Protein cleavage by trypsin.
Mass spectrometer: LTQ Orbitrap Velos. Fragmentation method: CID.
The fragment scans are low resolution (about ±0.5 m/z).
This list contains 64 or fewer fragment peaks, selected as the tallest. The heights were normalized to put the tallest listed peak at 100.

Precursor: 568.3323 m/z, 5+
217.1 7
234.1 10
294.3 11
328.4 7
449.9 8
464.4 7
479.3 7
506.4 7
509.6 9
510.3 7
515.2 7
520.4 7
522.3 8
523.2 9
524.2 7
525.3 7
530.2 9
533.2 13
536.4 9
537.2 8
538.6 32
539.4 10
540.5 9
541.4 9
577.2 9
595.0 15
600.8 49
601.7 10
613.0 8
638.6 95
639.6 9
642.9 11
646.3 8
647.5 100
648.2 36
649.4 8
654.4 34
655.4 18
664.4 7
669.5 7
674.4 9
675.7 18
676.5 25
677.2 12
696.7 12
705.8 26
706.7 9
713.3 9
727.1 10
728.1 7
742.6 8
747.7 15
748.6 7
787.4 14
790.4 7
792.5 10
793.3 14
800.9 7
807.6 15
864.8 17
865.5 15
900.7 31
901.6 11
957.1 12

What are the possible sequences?
DK[Label:13C(6)15N(2)]PLK[Label:13C(6)15N(2)]DVIIADC[Carbamidomethyl]GK[Label:13C(6)15N(2)]IEVEK[Label:13C(6)15N(2)]PFAIAK[Label:13C(6)15N(2)] (confidence 99%)

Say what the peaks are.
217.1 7 ?
234.1 10 b2-H2O
294.3 11 ?
328.4 7 ?
449.9 8 ?
464.4 7 ?
479.3 7 ?
506.4 7 ?
509.6 9 ?
510.3 7 ?
515.2 7 ?
520.4 7 ?
522.3 8 ?
523.2 9 ?
524.2 7 ?
525.3 7 ?
530.2 9 ?
533.2 13 ?
536.4 9 ?
537.2 8 ?
538.6 32 y14³⁺
539.4 10 ?
540.5 9 ?
541.4 9 ?
577.2 9 y15³⁺
595.0 15 ?
600.8 49 y16³⁺
601.7 10 ?
613.0 8 b11²⁺
638.6 95 y17³⁺
639.6 9 ?
642.9 11 ?
646.3 8 ?
647.5 100 ?
648.2 36 ?
649.4 8 ?
654.4 34 y6
655.4 18 y6+i
664.4 7 ?
669.5 7 ?
674.4 9 ?
675.7 18 ?
676.5 25 ?
677.2 12 ?
696.7 12 ?
705.8 26 ?
706.7 9 ?
713.3 9 b6
727.1 10 ?
728.1 7 ?
742.6 8 ?
747.7 15 y20³⁺
748.6 7 ?
787.4 14 ?
790.4 7 y7
792.5 10 ?
793.3 14 ?
800.9 7 ?
807.6 15 y14²⁺
864.8 17 ?
865.5 15 ?
900.7 31 y16²⁺
901.6 11 ?
957.1 12 y17²⁺

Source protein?
Peptidyl-prolyl cis-trans isomerase B (PPIB, P23284), residues 191 to 215.

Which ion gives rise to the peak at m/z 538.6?
That peak, m/z 538.6, is y14³⁺: the last 14 residues (CGKIEVEKPFAIAK), charge 3+.